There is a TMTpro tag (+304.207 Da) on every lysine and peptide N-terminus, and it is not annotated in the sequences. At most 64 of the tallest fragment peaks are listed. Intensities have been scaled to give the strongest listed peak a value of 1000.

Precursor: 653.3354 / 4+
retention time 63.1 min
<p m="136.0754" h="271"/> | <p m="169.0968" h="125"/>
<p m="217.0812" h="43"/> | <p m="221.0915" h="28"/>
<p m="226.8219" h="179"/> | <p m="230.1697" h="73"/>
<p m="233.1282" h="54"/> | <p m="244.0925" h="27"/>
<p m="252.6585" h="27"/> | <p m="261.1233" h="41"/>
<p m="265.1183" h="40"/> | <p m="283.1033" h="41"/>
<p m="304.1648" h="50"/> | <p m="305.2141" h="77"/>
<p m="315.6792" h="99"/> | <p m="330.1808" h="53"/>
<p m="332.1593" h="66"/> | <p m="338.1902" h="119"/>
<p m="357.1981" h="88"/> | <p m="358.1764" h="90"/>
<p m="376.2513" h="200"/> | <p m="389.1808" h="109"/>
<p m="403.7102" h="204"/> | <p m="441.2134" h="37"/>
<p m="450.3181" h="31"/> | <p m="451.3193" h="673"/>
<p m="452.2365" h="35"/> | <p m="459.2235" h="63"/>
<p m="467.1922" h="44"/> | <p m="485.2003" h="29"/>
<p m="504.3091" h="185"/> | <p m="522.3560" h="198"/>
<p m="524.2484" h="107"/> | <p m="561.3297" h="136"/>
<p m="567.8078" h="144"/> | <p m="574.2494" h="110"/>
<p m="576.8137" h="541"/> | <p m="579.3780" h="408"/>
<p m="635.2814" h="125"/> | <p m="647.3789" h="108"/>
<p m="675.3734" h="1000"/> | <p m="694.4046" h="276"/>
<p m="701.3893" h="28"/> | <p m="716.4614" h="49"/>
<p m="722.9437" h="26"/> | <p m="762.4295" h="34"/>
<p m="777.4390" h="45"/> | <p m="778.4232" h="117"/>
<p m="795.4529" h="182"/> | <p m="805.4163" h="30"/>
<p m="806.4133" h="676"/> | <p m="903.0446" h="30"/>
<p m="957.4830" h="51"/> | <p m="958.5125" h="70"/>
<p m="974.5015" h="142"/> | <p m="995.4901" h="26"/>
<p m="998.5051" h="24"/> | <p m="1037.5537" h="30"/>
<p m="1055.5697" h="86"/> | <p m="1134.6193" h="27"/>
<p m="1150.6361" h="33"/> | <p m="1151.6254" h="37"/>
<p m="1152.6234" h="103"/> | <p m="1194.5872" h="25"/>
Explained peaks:
y1+ +K	451.3193
y2+ +A	522.3560
y3+ +G	579.3780
y4+ +D	694.4046
y5+ +T	795.4529
y6+ +Y	958.5125
y7+ +P	1055.5697
y8+ +P	1152.6234
y8++	576.8137
b1+ +A	376.2513
b2+ +Q	504.3091
b3+ +G	561.3297
b4+ +N	675.3734
b5+ +M	806.4133
b7+ +PA	974.5015
b9+ +YG	1194.5872
y5-H2O+	777.4390
y5-NH3+	778.4232
y7-H2O+	1037.5537
y8-H2O+	1134.6193
y8-H2O++	567.8078
b7-NH3+	957.4830
a4+	647.3789
int(PA)	169.0968
int(TD)	217.0812
int(YG)	221.0915
int(PY-CO)	233.1282
int(DGA)	244.0925
int(PY)	261.1233
int(YT)	265.1183
int(PAY)	332.1593
int(PPY)	358.1764
int(PAYG)	389.1808
int(YTPP)	459.2235
int(YGYT)	485.2003
int(PPYTD)	574.2494
immonium Y	136.0754
whole tag	305.2141
Proposed peptides:
1. AQGNMPAYGYTPPYTDGAK: very high, 99%
Modifications: only the fixed ones
Formula: C105[13C]14H178N24[15N]4O35S
Calculated mass: 2609.3081 Da
Error: +1.7 ppm
Bond coverage: 15 of 18
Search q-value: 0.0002
Neutral mass: 2609.312 Da
Residues whose order the peaks leave open: P6-A7, Y8-G9, Y10-T11

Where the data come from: Enzymatic digestion was performed using trypsin. Instrument: Orbitrap Fusion Lumos.